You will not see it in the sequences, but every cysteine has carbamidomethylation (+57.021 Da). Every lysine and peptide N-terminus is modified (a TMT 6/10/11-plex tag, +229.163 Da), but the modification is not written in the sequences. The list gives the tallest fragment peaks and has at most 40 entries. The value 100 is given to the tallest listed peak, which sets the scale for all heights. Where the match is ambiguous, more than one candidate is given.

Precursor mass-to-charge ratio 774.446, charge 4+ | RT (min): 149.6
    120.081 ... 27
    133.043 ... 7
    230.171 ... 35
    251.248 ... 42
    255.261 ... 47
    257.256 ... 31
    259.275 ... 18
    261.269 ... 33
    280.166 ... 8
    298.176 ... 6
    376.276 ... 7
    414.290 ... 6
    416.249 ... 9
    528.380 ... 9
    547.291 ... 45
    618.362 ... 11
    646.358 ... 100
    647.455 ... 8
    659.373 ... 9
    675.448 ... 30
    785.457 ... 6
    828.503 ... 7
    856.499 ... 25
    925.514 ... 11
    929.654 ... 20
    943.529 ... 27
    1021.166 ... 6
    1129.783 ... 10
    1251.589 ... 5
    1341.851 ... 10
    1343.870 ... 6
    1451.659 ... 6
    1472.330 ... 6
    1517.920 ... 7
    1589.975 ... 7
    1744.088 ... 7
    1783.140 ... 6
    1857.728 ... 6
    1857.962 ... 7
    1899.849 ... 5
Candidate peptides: {"WMVPLSFCTASSPDKPVKK": "very likely"}
PTMs: only the fixed ones | Elemental formula: C131[13C]16H236N28[15N]4O35S2 | Monoisotopic mass: 3093.7530 Da | Bond coverage: 8 of 18 | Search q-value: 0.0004 | Source protein: Aminopeptidase (MGAL_10B019629, A0A8B6D196) | Taxon: Mytilus galloprovincialis
Ion assignments: 646.358 b(3) | 547.291 b(2) | 230.171 cleaved tag | 120.081 imm F | 943.529 b(6) | 856.499 b(5) | 929.654 y(4) | 618.362 a(3) | 925.514 b(6)-H2O | 416.249 b(1) | 280.166 internal PLS-H2O | 376.276 y(1) | 828.503 a(5) | 1744.088 y(10) | 133.043 imm C(cam) | 298.176 internal PLS

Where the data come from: The sample originates from Mytilus galloprovincialis. Recorded for this sample: run type: fraction series; material: gills; mixed conditions: control, solvent control (acetone) and TDCPP 10 µg/L at 7 and 28 days; extract: high pH reversed-phase peptide fraction; fraction: fraction 8. Proteolytic enzyme: trypsin. Data acquired on LTQ Orbitrap Elite.